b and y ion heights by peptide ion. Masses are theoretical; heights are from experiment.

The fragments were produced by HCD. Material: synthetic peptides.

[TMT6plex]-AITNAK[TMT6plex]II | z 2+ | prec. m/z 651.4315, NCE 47
301.207|999 "b_1"
414.291|330 "b_2"
515.339|240 "b_3"
529.342|70 "b_6(2+)"
602.444|50 "y_3"
629.382|210 "b_4"
673.481|50 "y_4"
700.419|130 "b_5"
787.524|30 "y_5"
888.572|40 "y_6"
1001.656|10 "y_7"

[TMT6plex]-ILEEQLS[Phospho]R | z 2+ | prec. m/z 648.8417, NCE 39
175.119|539 "y_1"
343.254|999 "b_1"
456.338|380 "b_2"
585.381|699 "b_3"
714.424|619 "b_4"
842.482|300 "b_5"
955.566|70 "b_6"

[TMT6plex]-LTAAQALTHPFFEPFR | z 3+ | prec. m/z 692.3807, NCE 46
175.119|460 "y_1"
322.187|30 "y_2"
343.254|450 "b_1"
419.240|480 "y_3"
444.302|470 "b_2"
515.339|999 "b_3"
548.283|50 "y_4"
586.376|929 "b_4"
695.351|100 "y_5"
714.435|879 "b_5"
785.472|430 "b_6"
842.420|100 "y_6"
898.556|60 "b_7"
939.472|270 "y_7"
999.604|20 "b_8"
1076.531|20 "y_8"
1177.579|10 "y_9"

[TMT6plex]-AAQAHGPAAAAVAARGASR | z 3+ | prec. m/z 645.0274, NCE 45
175.119|400 "y_1"
301.207|330 "b_1"
344.696|30 "y_7(2+)"
354.703|320 "b_5(2+)"
372.244|390 "b_2"
383.214|500 "b_6(2+)"
390.210|170 "y_4"
431.740|120 "b_7(2+)"
467.259|260 "b_8(2+)"
500.303|999 "b_3"
502.777|200 "b_9(2+)"
538.296|140 "b_10(2+)"
571.340|849 "b_4"
573.815|70 "b_11(2+)"
584.831|90 "y_13(2+)"
613.342|200 "y_14(2+)"
623.349|40 "b_12(2+)"
681.871|90 "y_15(2+)"
708.399|130 "b_5"
717.390|50 "y_16(2+)"
765.421|110 "b_6"
858.490|60 "y_9"
879.982|40 "b_18(2+)"
929.528|30 "y_10"
1071.602|50 "y_12"
1168.655|50 "y_13"
1225.676|80 "y_14"

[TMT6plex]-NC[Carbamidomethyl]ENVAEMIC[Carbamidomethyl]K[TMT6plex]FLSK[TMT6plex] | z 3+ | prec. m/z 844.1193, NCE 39
344.213|571 "b_1"
376.276|856 "y_1"
463.308|999 "y_2"
504.244|285 "b_2"
540.863|285 "y_5(2+)"
576.392|571 "y_3"
620.878|571 "y_6(2+)"
633.286|428 "b_3"
677.420|285 "y_7(2+)"
723.460|714 "y_4"
742.940|428 "y_8(2+)"
747.329|571 "b_4"
807.462|285 "y_9(2+)"
842.980|571 "y_10(2+)"
846.398|571 "b_5"
892.514|143 "y_11(2+)"
904.449|428 "b_11(2+)"
917.435|428 "b_6"
949.536|143 "y_12(2+)"
977.983|428 "b_12(2+)"
1034.525|285 "b_13(2+)"
1046.477|571 "b_7"
1078.041|143 "b_14(2+)"
1094.073|143 "y_14(2+)"
1177.518|285 "b_8"
1240.749|285 "y_6"
1290.602|143 "b_9"

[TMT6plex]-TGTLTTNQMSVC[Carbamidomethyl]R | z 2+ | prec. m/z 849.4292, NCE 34
175.119|999 "y_1"
331.218|899 "b_1"
335.150|210 "y_2"
388.239|340 "b_2"
434.218|140 "y_3"
489.287|869 "b_3"
521.250|330 "y_4"
602.371|959 "b_4"
652.291|240 "y_5"
703.419|689 "b_5"
780.349|120 "y_6"
804.466|589 "b_6"
894.392|410 "y_7"
918.509|529 "b_7"
995.440|639 "y_8"
1046.568|619 "b_8"
1096.487|799 "y_9"
1177.608|400 "b_9"
1209.571|460 "y_10"
1264.641|430 "b_10"
1310.619|310 "y_11"
1363.709|180 "b_11"
1367.641|989 "y_12"
1523.740|250 "b_12"

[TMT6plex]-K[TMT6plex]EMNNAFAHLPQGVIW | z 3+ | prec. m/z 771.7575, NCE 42
205.097|110 "y_1"
294.218|10 "b_1(2+)"
318.181|50 "y_2"
358.739|50 "b_2(2+)"
424.259|30 "b_3(2+)"
481.281|80 "b_4(2+)"
538.302|430 "b_5(2+)"
573.821|909 "b_6(2+)"
587.428|50 "b_1"
647.355|939 "b_7(2+)"
682.873|999 "b_8(2+)"
716.471|30 "b_2"
751.403|140 "b_9(2+)"
807.945|20 "b_10(2+)"
847.511|20 "b_3"
961.554|20 "b_4"
1075.597|40 "b_5"
1146.634|60 "b_6"
1293.703|100 "b_7"
1364.740|140 "b_8"

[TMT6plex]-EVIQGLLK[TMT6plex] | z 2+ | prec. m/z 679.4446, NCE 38
359.213|999 "b_1"
376.276|799 "y_1"
458.281|899 "b_2"
489.360|410 "y_2"
571.365|579 "b_3"
602.444|140 "y_3"
659.465|599 "y_4"
699.424|370 "b_4"
756.445|290 "b_5"
787.524|400 "y_5"
869.529|280 "b_6"
900.608|330 "y_6"
982.613|170 "b_7"
999.676|190 "y_7"

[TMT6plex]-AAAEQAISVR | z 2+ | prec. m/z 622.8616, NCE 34
175.119|939 "y_1"
274.187|100 "y_2"
301.207|549 "b_1"
361.219|150 "y_3"
372.244|300 "b_2"
443.282|280 "b_3"
474.303|50 "y_4"
545.341|120 "y_5"
572.324|500 "b_4"
673.399|440 "y_6"
700.383|460 "b_5"
771.420|999 "b_6"
802.442|210 "y_7"
873.479|380 "y_8"
884.504|500 "b_7"
944.516|609 "y_9"
971.536|290 "b_8"
1070.604|120 "b_9"

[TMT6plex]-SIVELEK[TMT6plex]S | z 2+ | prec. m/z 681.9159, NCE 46
106.050|40 "y_1"
317.202|999 "b_1"
430.286|809 "b_2"
463.308|360 "y_2"
529.355|400 "b_3"
592.350|130 "y_3"
658.397|909 "b_4"
705.434|180 "y_4"
771.481|190 "b_5"
834.477|180 "y_5"
900.524|130 "b_6"

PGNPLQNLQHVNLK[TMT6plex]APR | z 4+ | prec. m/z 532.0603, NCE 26
155.081|441 "b_2"
172.108|12 "y_3(2+)"
175.119|93 "y_1"
269.124|453 "b_3"
272.172|70 "y_2"
366.177|105 "b_4"
388.579|81 "y_8(3+)"
464.301|197 "y_6(2+)"
468.959|46 "y_10(3+)"
479.261|70 "b_5"
506.974|81 "y_11(3+)"
513.835|337 "y_7(2+)"
549.660|105 "y_12(3+)"
582.364|685 "y_8(2+)"
587.355|197 "y_13(3+)"
607.320|70 "b_6"
619.706|999 "y_14(3+)"
646.393|488 "y_9(2+)"
657.720|197 "y_15(3+)"
676.727|93 "y_16(3+)"
702.935|244 "y_10(2+)"
721.363|70 "b_7"
759.957|511 "y_11(2+)"
823.986|488 "y_12(2+)"
880.528|163 "y_13(2+)"
927.594|46 "y_6"
929.055|58 "y_14(2+)"